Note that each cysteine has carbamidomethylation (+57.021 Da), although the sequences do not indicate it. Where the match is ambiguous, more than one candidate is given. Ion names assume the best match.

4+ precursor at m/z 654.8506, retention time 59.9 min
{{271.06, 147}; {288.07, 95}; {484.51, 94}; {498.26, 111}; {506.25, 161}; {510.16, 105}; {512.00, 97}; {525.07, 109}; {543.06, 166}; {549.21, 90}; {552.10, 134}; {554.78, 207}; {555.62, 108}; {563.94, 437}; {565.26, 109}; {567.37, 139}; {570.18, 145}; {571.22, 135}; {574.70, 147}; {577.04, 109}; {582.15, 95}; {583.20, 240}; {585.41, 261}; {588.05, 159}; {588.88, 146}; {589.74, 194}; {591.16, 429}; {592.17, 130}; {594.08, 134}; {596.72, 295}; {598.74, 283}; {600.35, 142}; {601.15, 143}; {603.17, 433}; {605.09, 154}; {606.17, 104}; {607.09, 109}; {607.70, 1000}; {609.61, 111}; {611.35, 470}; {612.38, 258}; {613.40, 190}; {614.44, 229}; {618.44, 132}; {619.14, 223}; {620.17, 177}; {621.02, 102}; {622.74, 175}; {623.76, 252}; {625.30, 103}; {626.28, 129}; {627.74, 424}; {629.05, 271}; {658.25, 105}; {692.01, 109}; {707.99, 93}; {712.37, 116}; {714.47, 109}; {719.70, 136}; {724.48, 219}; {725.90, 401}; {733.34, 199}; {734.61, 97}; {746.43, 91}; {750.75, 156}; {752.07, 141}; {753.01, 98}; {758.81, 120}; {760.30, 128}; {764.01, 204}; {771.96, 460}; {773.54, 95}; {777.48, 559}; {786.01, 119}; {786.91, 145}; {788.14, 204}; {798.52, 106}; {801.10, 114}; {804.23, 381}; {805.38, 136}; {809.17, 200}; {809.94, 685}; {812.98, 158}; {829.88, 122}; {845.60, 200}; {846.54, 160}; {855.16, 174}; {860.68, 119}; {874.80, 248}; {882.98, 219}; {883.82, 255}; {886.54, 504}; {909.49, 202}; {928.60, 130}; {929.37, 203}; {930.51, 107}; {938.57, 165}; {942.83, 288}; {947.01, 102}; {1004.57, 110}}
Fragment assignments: 605.09 [y5], 733.34 [y6 +K], 786.01 [y13^2], 882.98 [y15^2 +GH], 947.01 [y16^2 +Q], 288.07 [b2 +MR], 498.26 [b4 +PI], 611.35 [b5 +I], 724.48 [b6 +L], 909.49 [b8 +QG], 591.16 [b15^3], 942.83 [b16^2 +I], 725.90 [b18^3 +KY]
Ranking:
  MRPIILQGHERPLTQIKYNHDG (very strong)
Modifications: none
Monoisotopic mass: 2615.3755 Da
Taxon: Schizosaccharomyces pombe
Observed mass: 2615.373 Da
Order not shown by the fragments: M1-R2, P3-I4, E10-Q15, N19-G22

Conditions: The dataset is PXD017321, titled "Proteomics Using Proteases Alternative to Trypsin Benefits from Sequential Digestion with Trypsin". Material from Schizosaccharomyces pombe OY26 was analysed. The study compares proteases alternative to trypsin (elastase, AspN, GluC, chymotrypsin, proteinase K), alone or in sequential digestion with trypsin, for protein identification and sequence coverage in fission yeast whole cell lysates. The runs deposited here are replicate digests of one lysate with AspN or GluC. Conditions of this sample: strain: oy26; material: whole cell lysate; extract: in-gel digest with AspN. Digested with Asp-N. Note that the data were acquired on LTQ Orbitrap Elite with CID fragmentation. Fragment masses are of low resolution, good to about 0.5 m/z.